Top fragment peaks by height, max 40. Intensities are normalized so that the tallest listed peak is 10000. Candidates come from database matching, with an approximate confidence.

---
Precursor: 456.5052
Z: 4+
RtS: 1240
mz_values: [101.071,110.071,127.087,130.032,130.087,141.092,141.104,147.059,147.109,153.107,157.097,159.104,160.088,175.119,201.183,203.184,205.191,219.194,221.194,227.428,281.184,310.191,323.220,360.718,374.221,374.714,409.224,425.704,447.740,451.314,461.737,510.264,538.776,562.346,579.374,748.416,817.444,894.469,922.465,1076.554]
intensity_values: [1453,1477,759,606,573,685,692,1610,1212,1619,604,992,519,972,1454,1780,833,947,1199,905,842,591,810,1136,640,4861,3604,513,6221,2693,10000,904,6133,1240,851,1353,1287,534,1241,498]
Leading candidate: (itraq8)-RSAEC(pam)PGPAQK(itraq8)
P(correct): 90%
Elemental formula: C63[13C]14H131N23[15N]2O23S; Theoretical neutral mass: 1821.9981 Da; Precursor error: -3.5 ppm; Intensity explained: 48%; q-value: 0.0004; Precursor neutral mass: 1821.992 Da; Residues the ladder does not order: R1-A3, P8-A9
Annotated peaks:
451.314 → y1
579.374 → y2
310.191 → b3 2+
748.416 → b4
374.714 → b4 2+
922.465 → b5
461.737 → b5 2+
510.264 → b6 2+
1076.554 → b7
538.776 → b7 2+
562.346 → y2-NH3
894.469 → a5
101.071 → immonium Q

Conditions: Sampled organism(s): Capra hircus. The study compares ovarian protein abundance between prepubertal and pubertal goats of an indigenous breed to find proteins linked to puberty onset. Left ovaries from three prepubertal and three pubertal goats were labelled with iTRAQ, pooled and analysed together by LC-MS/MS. The sample: strain: Anhui white goat; material: ovary; itraq mix: prepubertal and pubertal ovaries. Digestion: trypsin. The data come from Q Exactive HF.